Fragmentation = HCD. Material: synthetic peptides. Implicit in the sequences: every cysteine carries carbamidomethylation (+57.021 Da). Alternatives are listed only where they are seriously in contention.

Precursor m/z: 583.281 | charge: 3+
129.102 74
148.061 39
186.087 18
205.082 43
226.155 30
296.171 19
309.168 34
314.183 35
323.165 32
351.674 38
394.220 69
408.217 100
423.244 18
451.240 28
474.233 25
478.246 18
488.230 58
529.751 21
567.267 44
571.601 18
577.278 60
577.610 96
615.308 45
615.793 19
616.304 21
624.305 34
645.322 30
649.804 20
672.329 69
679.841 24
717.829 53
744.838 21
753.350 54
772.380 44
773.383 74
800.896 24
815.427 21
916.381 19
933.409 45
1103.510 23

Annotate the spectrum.
y1 148.061
internal GQ 186.087
y2 205.082
internal PK 226.155
b4-H2O 296.171
b4 314.183
b7++ 323.165
b8++ 351.674
internal GKAH 394.220
b9++ 408.217
a5 423.244
b5 451.240
b10++ 488.230
b11-H2O++ 529.751
b12++ 567.267
parent-H2O+++ 577.278
parent-NH3+++ 577.610
y6 615.308
b13++ 615.793
b7 645.322
y7 672.329
b14++ 679.841
y14++ 717.829
y15-NH3++ 744.838
y15++ 753.350
b16++ 772.380
y8 773.383
b17++ 800.896
b9 815.427
y9-NH3 916.381
y9 933.409
y11 1103.510

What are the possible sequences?
GGKAHGHGLCTGPKGQGE
Estimated confidence: 99%

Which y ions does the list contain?
y1, y2, y6, y7, y8, y9, y11, y14 and y15.

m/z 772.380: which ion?
m/z 772.380: b16++, the first 16 residues (GGKAHGHGLCTGPKGQ), charge 2+.

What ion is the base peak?
The ion at m/z 408.217 is b9++, corresponding to the first 9 residues (GGKAHGHGL), charge 2+.

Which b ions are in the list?
b4, b5, b7, b8, b9, b10, b12, b13, b14, b16 and b17.